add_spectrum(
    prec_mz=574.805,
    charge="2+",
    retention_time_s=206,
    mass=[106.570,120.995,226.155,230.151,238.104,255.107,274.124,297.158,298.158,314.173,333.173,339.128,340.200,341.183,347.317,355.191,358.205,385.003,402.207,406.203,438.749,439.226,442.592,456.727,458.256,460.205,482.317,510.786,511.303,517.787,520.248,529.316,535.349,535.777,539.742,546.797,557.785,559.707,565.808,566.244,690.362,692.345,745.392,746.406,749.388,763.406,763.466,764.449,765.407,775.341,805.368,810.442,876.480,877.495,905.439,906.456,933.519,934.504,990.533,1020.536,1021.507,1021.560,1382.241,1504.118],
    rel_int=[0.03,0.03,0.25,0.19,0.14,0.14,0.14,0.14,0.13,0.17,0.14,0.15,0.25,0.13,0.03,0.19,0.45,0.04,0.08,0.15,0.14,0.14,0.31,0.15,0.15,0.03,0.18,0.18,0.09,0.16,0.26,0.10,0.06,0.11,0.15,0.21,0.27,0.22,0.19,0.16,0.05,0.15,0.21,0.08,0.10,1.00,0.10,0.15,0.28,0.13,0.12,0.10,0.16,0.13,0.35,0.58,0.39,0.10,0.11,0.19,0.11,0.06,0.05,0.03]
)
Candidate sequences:
#1 GASGLAYREPK (98%)
Modified residues: none
Theoretical neutral mass: 1147.5986 Da
Matched intensity: 38%
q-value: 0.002
Protein: Ig domain protein (Cthe_2348, A3DHX1)
Taxon: Acetivibrio thermocellus
Neutral mass: 1147.595 Da
Fragment ions:
y4 529.316
y6 763.406
y7 876.480
y7 2+ 438.749
y8 933.519
y9 1020.536
y9 2+ 510.786
b9 905.439
y2-H2O 226.155
y3-H2O 355.191
y4-H2O 511.303
y6-H2O 745.392
y8-H2O 2+ 458.256
b4-H2O 255.107
b6-H2O 439.226
precursor-H2O 2+ 565.808
AYRE internal 520.248

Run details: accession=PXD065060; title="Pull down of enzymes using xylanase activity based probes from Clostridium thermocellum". Organism of origin: Acetivibrio thermocellus DSM 2360. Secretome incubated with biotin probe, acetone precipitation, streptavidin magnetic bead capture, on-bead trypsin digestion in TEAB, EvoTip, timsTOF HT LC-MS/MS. The sample: strain: DSM 2360; material: secretome; medium: MTC medium with cellobiose. The proteins were cleaved with trypsin. Instrument for these spectra: timsTOF HT.